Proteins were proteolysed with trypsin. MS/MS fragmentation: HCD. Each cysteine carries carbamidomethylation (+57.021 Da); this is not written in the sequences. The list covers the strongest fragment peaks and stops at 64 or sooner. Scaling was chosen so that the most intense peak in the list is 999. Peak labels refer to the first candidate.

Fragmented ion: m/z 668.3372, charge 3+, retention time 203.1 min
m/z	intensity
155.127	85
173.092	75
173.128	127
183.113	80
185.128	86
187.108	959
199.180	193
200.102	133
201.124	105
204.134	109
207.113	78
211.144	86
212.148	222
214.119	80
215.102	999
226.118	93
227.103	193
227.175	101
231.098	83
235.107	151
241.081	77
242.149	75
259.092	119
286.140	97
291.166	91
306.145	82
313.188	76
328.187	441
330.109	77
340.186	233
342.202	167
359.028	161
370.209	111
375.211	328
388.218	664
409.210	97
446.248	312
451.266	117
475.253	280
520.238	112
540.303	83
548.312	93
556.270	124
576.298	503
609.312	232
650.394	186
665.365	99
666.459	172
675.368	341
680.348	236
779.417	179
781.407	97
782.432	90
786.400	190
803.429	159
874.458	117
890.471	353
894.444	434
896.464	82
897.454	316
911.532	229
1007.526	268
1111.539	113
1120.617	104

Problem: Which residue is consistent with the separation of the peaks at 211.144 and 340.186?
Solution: The interval measures 129.042 and matches glutamate (E), residue mass 129.043.

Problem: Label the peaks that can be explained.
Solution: 187.108 y2-17, 204.134 y2, 211.144 b2, 286.140 TSP internal, 291.166 y3, 340.186 b3, 370.209 y4-18, 388.218 y4, 475.253 y5, 540.303 b5, 576.298 y6, 675.368 y7, 782.432 b7, 786.400 y8-17, 803.429 y8, 874.458 y9, 897.454 b8, 1111.539 b10-18

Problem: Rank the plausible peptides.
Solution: IPEISIQ[Deamidated]DMTAQVTSPSGK (confident, 99%)

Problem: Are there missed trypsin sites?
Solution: Zero.

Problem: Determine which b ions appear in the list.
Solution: b2, b3, b5, b7 and b8.

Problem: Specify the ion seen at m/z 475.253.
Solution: The peak at m/z 475.253 is the ion y5, which here means the last 5 residues (SPSGK), charge 1+.